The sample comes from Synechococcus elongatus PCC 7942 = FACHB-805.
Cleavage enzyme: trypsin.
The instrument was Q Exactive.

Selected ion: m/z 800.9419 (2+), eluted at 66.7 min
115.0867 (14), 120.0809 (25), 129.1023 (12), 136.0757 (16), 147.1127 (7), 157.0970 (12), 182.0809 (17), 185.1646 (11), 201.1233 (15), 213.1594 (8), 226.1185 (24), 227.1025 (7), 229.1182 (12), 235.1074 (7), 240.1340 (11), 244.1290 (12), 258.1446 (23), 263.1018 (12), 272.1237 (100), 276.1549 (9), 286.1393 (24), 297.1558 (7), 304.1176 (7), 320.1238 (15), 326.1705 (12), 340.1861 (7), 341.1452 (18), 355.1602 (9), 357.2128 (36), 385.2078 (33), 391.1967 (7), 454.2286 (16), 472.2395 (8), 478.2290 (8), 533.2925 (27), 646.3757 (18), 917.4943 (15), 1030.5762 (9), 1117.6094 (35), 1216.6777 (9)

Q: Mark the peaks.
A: y1 +K (147.11); y2 +E (276.15); y5 +GTV (533.29); y6 +L (646.38); y9 +DGV (917.49); y10 +L (1030.58); y11 +S (1117.61); y12 +V (1216.68); b2 +VG (157.10); b3 +D (272.12); b4 +L (385.21); y2-H2O (258.14); y3-H2O (357.21); a2 (129.10); a3 (244.13); int LV-CO (185.16); int SL (201.12); int LV (213.16); int DL (229.12); int GDL (286.14)

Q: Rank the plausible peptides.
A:
* VGDLVSLDGVLGTVEK (prob. 0.99)

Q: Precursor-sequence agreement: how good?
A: The m/z should be 800.9433 in theory, so the error is -1.7 ppm.

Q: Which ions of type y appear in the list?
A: y1, y2, y5, y6, y9, y10, y11 and y12.

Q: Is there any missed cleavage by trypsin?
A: Missed sites: 0.